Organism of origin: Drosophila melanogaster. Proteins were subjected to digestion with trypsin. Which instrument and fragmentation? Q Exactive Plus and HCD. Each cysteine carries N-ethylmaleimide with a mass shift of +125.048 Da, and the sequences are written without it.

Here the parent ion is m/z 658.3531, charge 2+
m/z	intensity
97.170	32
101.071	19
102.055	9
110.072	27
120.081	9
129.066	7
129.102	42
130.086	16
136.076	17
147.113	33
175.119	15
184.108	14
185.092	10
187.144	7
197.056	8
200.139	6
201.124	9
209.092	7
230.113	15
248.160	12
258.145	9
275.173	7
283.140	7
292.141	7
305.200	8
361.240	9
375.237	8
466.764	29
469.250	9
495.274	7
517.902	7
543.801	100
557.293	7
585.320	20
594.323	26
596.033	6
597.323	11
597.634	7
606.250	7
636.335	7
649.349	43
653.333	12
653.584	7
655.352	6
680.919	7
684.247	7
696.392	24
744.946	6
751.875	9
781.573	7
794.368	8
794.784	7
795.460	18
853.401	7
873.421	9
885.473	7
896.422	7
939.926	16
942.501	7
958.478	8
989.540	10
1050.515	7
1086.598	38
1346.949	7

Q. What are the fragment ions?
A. y1 (147.113), y2 (248.160), y5 (597.323), y6 (696.392), y7 (795.460), y8++ (466.764), y9 (989.540), y9++ (495.274), y10 (1086.598), y10++ (543.801), y11++ (594.323), b2 (129.066), b3 (230.113), y1-H2O (129.102), y1-NH3 (130.086), y11-H2O++ (585.320), a2 (101.071), precursor-H2O++ (649.349), int(VT) (201.124), int(PGH) (292.141), H immonium (110.072), F immonium (120.081)

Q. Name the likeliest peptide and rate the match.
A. GATPGHVVTTFTK [secure]

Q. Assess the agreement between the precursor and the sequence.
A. The computed m/z is 658.3539; the error is therefore -1.2 ppm.

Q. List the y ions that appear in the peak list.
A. y1, y2, y5, y6, y7, y8, y9, y10 and y11.

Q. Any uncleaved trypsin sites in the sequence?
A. No site was missed.

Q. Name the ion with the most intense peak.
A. m/z 543.801, ion y10++, the last 10 residues (PGHVVTTFTK), charge 2+.